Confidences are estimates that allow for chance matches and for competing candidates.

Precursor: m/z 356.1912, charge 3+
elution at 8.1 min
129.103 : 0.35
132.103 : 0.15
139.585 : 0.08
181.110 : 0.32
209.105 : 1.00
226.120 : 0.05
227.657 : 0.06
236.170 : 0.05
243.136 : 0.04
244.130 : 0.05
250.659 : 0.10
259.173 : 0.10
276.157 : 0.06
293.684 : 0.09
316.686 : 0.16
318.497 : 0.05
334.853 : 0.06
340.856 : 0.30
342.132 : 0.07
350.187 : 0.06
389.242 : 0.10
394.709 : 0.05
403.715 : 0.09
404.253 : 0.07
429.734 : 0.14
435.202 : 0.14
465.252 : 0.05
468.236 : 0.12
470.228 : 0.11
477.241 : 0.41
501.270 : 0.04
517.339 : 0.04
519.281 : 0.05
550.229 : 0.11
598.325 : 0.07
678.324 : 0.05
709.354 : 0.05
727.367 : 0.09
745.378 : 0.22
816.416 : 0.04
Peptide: HAPEDKKEI [99%]
Mods: none
Formula: C46H75N13O16
Calculated mass: 1065.5455 Da
Mass error: +5.9 ppm
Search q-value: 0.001
Organism: Homo sapiens
Neutral mass: 1065.552 Da
Stretches of unproven order: P3-E4
Fragment assignments:
m/z 132.103: y1
m/z 181.110: a2
m/z 209.105: b2
m/z 243.136: y2-H2O
m/z 244.130: int DK
m/z 250.659: y4-NH3^2+
m/z 259.173: y4^2+
m/z 316.686: y5^2+
m/z 342.132: int PED
m/z 350.187: p-H2O^3+
m/z 389.242: y3
m/z 394.709: b7-H2O^2+
m/z 403.715: b7^2+
m/z 429.734: y7^2+
m/z 435.202: b4
m/z 465.252: y8^2+
m/z 468.236: b8^2+
m/z 470.228: int PEDK
m/z 501.270: int EDKK
m/z 517.339: y4
m/z 550.229: b5
m/z 598.325: int PEDKK
m/z 678.324: b6
m/z 727.367: int PEDKKE

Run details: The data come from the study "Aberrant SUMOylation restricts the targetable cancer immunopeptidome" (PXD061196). Origin (species): Homo sapiens. Experimental condition: strain: Karpas-1106P; material: cells (cell line); health: primary mediastinal large B-cell lymphoma; extract: HLA class-I bound peptides (W6/32 immunopurification). Keep in mind that nobody digested this sample with a protease before measuring it. Run on Q Exactive, fragmented with HCD.